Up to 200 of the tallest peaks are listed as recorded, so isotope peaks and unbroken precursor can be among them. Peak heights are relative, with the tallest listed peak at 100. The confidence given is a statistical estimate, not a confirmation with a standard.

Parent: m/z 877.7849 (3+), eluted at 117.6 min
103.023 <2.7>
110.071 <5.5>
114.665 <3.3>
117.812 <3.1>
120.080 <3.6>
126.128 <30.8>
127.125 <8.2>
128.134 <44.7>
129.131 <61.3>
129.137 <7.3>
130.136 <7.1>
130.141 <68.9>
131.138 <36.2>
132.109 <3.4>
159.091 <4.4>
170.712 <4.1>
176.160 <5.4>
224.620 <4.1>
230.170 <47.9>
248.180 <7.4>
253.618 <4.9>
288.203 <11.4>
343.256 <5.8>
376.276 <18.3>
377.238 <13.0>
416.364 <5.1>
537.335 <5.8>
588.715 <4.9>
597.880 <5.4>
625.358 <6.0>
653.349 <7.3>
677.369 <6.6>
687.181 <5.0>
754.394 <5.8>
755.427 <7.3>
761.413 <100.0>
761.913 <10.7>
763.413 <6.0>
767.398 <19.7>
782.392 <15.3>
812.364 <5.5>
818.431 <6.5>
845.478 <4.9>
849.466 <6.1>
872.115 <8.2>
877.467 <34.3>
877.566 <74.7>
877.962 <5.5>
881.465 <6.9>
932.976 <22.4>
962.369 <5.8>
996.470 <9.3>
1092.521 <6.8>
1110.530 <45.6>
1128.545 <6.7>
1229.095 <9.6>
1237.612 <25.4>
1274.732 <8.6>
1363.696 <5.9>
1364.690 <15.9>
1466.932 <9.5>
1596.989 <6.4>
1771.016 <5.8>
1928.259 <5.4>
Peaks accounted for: 120.080 imm. F, 126.128 tag reporter, 127.125 tag reporter, 128.134 tag reporter, 129.131 tag reporter, 129.137 tag reporter, 130.136 tag reporter, 130.141 tag reporter, 131.138 tag reporter, 230.170 whole tag, 376.276 y1, 377.238 b1, 625.358 a3, 653.349 b3, 677.369 y7++, 754.394 a4, 755.427 internal-PAK[TMT6plex]ND, 761.413 y9++, 761.913 y9++ M+1, 767.398 y4, 782.392 b4, 872.115 prec-NH3+++, 881.465 b5, 932.976 b12++, 996.470 y6, 1092.521 b7-H2O, 1110.530 b7, 1128.545 b15++
Match: [TMT6plex]-FFEEVNDPAK[TMT6plex]NDMMEK[TMT6plex] - confident
Mods: a TMT 6/10/11-plex tag on the N-terminus, a TMT 6/10/11-plex tag on K10 and a TMT 6/10/11-plex tag on K16
Chemical formula: C108[13C]12H186N23[15N]3O35S2
Monoisotopic mass: 2630.3329 Da
Matched intensity: 65%
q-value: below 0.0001
From protein: Very long-chain specific acyl-CoA dehydrogenase, mitochondrial (ACADVL, A0ABI7XNW4)
Location: 112-127
Taxon: Felis catus

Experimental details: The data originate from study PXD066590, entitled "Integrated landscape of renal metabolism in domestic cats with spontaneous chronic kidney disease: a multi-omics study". Taxon: Felis catus. The peptides come from proteins digested with trypsin. MS instrument: Orbitrap Fusion Lumos.